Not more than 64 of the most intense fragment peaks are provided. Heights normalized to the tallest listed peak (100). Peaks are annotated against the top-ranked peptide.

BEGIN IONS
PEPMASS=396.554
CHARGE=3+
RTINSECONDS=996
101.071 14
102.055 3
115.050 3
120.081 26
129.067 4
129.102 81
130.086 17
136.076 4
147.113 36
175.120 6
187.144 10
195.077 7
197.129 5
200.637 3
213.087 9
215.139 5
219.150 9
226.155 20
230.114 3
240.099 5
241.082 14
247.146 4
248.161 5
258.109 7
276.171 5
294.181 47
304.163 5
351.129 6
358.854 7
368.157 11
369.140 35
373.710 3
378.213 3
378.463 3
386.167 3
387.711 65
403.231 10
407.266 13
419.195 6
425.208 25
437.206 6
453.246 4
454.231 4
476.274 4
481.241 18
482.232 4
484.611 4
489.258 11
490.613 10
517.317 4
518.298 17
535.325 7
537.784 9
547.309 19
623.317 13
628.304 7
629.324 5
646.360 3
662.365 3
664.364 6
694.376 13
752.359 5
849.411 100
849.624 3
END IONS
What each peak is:
102.055 Imm-E
136.076 Imm-Y
175.120 y1
304.163 y2
403.231 y3
425.208 y7++
489.258 y8++
537.784 y9++
623.317 y5
752.359 y6
849.411 y7
Peptide matches:
1. LPKPEGYVER (confidence 0.99)
Intensity explained: 23%
Bond coverage: 8 of 9
From protein: Polyribonucleotide nucleotidyltransferase (pnp, F0RB86)
Precursor neutral mass: 1186.640 Da
Specificity: one end was not made by the enzyme

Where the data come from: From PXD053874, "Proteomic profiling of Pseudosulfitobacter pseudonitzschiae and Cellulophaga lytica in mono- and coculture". Organisms in this study: Cellulophaga lytica and Pseudosulfitobacter pseudonitzschiae. Experimental condition: material: cells from agar colonies; medium: RMAR agar (1.2% agar). Protease: trypsin. Spectra were acquired by HCD fragmentation; the instrument was Orbitrap Exploris 480.